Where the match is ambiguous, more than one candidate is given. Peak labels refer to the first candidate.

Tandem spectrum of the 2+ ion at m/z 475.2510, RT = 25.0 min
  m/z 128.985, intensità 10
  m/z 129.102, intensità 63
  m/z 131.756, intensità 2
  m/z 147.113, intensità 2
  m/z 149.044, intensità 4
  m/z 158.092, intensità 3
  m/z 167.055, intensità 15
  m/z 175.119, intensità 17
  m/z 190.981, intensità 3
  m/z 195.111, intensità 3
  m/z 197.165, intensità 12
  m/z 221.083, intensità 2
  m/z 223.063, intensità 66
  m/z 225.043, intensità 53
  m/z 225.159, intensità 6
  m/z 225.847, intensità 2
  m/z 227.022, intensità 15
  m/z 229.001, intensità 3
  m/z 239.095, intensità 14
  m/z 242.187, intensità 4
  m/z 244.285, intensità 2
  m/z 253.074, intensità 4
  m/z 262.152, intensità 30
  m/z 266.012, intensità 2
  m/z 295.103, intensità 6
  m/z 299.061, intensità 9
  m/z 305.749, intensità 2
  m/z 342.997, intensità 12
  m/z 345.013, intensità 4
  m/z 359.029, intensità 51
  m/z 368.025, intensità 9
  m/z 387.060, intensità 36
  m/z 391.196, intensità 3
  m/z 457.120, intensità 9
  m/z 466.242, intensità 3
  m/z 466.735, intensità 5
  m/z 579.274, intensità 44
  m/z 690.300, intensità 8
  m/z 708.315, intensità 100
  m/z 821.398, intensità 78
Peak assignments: y1 +R = 175.12, y2 +S = 262.15, y3 +E = 391.20, y5 +ST = 579.27, y6 +E = 708.32, y7 +L = 821.40, b2 +KL = 242.19, y1-NH3 = 158.09, y6-H2O = 690.30, b2-NH3 = 225.16, precursor-H2O^2 = 466.24, precursor-NH3^2 = 466.74
Peptide: KLESTESR
Conf.: 0.99
Elemental formula: C38H68N12O16 | Share of listed intensity explained: 42% | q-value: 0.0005 | Taxon: Homo sapiens | Observed mass: 948.487 Da | Order not shown by the fragments: S4-T5

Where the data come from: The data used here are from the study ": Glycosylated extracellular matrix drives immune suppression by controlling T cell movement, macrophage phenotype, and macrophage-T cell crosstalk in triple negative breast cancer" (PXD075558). Material from Homo sapiens was analysed. Enzymatic digestion was performed using trypsin. Instrument used: Q Exactive.